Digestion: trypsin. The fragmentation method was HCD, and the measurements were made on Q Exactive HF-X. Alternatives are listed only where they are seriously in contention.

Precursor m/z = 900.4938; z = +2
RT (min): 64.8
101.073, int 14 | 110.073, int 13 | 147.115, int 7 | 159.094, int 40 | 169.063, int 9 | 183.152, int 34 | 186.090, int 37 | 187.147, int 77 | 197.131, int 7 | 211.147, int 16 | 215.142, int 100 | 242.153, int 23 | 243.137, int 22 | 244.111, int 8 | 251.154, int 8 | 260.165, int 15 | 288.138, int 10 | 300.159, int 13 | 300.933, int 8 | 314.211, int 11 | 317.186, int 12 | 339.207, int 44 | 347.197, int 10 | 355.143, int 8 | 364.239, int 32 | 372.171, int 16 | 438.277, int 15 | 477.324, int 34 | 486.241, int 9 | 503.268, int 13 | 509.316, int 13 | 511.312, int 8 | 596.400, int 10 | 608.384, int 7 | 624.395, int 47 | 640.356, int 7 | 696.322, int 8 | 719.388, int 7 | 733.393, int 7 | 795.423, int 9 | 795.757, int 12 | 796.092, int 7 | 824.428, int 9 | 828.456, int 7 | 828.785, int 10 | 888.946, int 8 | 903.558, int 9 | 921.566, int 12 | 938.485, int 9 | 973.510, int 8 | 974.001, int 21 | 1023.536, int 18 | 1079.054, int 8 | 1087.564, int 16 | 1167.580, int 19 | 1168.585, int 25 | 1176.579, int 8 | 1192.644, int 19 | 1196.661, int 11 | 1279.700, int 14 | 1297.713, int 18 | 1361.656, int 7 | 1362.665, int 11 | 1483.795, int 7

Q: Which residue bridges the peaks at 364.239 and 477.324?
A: They sit 113.085 apart, and that matches leucine or isoleucine (L/I) (residue mass 113.084).

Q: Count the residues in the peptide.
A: Peptide length = 16 residues.

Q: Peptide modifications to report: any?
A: Yes. To report: oxidation on M10.

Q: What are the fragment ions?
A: {"b5": 624.395, "imm(W)": 159.094, "b4": 477.324, "b3": 364.239, "y2-H2O": 242.153, "y2-NH3": 243.137, "b12": 1297.713, "int WGQ": 372.171, "y2": 260.165, "imm(Q)": 101.073, "b12-H2O": 1279.700, "y3-NH3": 300.159, "y4": 503.268, "imm(H)": 110.073, "y3": 317.186, "b8": 921.566, "b11": 1196.661, "a5": 596.400, "y4-NH3": 486.241, "b8-H2O": 903.558, "y11": 1176.579, "int IHLF": 511.312, "b12-H2O++": 640.356, "b13": 1483.795, "b13-H2O++": 733.393}

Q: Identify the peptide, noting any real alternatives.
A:
- LIHLFPSIGM[+15.9949]ATWGQL [confident]
Likely interfering peptide: TIVPIQVAVESVVGHPQFVSFDAEK, 3+, precursor 899.49. Ions: y1 147.115, b2 215.142, b3 314.211, y3 347.197, y10 1167.580, y12 1361.656